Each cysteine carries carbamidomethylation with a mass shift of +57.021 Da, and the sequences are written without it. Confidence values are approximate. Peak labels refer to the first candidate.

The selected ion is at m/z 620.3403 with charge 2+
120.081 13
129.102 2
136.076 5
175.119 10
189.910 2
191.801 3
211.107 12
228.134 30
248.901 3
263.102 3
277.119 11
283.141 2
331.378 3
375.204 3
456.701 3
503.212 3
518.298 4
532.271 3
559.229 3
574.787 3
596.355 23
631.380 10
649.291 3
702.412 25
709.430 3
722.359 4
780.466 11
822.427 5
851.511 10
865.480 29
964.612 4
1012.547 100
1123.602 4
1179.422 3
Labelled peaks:
- imm(F), 120.081
- imm(Y), 136.076
- y1, 175.119
- b2-NH3, 211.107
- b2, 228.134
- b3, 375.204
- y4, 518.298
- y5, 631.380
- y6, 702.412
- y7, 865.480
- y8, 1012.547
Ranking:
1. VQFYAIEITR: 0.99
Modified residues: none
Chemical formula: C58H90N14O16
Error: +0.1 ppm
Share of listed intensity explained: 68%
Bond coverage: 6 of 9
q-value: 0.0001
Protein: Protein PBDC1 (LOC113505832, A0A7E5WVB2)
Protein positions: 122-131
Taxon: Trichoplusia ni

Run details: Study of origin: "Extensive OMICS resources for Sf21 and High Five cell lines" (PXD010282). The study covers Spodoptera frugiperda and Trichoplusia ni. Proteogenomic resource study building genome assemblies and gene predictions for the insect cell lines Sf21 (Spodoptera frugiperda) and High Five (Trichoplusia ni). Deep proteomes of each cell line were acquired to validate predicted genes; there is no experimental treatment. The sample: strain: High Five; material: cells; extract: tryptic peptides, high pH reversed-phase prefractionated; method: MaxQuant Andromeda peak list, HCD FTMS. Digestion: trypsin. The peak lists were processed by MaxQuant, which moves fragments of known charge to their 1+ m/z.